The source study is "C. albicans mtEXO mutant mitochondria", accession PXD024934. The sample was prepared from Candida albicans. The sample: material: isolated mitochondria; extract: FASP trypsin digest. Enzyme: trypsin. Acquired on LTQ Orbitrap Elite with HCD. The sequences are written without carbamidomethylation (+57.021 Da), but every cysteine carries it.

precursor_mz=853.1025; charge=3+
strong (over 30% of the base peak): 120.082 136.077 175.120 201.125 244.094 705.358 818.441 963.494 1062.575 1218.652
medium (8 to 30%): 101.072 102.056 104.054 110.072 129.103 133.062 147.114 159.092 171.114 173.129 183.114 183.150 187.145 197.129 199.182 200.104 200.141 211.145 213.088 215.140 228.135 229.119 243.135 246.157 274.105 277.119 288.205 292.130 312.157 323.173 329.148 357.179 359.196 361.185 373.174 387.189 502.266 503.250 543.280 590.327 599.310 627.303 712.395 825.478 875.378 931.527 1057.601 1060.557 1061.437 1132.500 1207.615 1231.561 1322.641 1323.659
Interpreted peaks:
ion	m/z
y(1) +K	147.114
y(3) +PD	359.196
y(5) +GS	503.250
y(8) +NEE	875.378
y(10) +AW	1132.500
y(11) +V	1231.561
b(2) +IG	171.114
b(6)	599.310
b(7) +L	712.395
b(8) +I	825.478
y(1)-18	129.103
GVA internal	228.135
EGS internal	274.105
GVAE internal	357.179
PLYQ internal	502.266
imm(Q)	101.072
imm(E)	102.056
imm(Y)	136.077
imm(W)	159.092
Proposed sequence: IGVAEELIPLYQVAWNEEGSPDK
Probability correct: 0.99
Calculated mass: 2556.2748 Da; Precursor mass error: +4.3 ppm; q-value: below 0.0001; Residues whose order the peaks leave open: I1-G2, V3-E6, P9-Q12, A14-W15, N16-E18, G19-S20, P21-D22
Likely also present: VTGDLGVVNFVEIDAR/2 at m/z 852.46, with y(1) 175.120, b(2) 201.125, y(2) 246.157, y(3) 361.185, b(4) 373.174, b(6) 543.280, y(8) 963.494, y(11) 1218.652